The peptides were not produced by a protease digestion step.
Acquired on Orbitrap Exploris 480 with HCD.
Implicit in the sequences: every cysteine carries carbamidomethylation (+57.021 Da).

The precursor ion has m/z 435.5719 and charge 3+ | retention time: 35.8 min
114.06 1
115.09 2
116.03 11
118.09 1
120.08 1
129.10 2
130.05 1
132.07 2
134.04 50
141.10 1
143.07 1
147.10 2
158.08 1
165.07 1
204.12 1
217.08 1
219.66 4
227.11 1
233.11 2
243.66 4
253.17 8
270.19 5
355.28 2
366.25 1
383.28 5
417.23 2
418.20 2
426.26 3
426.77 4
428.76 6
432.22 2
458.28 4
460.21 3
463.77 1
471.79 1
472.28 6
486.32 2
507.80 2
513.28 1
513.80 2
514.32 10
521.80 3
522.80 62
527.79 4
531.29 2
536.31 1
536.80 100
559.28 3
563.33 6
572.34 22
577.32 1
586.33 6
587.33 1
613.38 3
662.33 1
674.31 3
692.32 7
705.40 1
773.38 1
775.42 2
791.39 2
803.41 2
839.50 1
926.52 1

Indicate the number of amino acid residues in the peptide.
Number of residues: 11.

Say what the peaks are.
134.04 -> y1 | 233.11 -> y2 | 692.32 -> y6 | 791.39 -> y7 | 270.19 -> b2 | 383.28 -> b3 | 514.32 -> b4 | 613.38 -> b5 | 428.76 -> b7²⁺ | 472.28 -> b8²⁺ | 536.80 -> b9²⁺ | 586.33 -> b10²⁺ | 116.03 -> y1-H2O | 674.31 -> y6-H2O | 773.38 -> y7-H2O | 253.17 -> b2-NH3 | 366.25 -> b3-NH3 | 839.50 -> b7-NH3 | 926.52 -> b8-NH3 | 463.77 -> b8-NH3²⁺ | 527.79 -> b9-H2O²⁺ | 577.32 -> b10-H2O²⁺ | 355.28 -> a3 | 486.32 -> a4 | 217.08 -> internal-SE | 460.21 -> internal-SRSE

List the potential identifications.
{"IRIMVSRSEVD": "99%"}

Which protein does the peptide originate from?
Annexin A2 (ANXA2, P07355), residues 289 to 299 (other genes whose proteins hold it: 1).

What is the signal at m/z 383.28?
The ion at m/z 383.28 is b3, corresponding to the first 3 residues (IRI), charge 1+.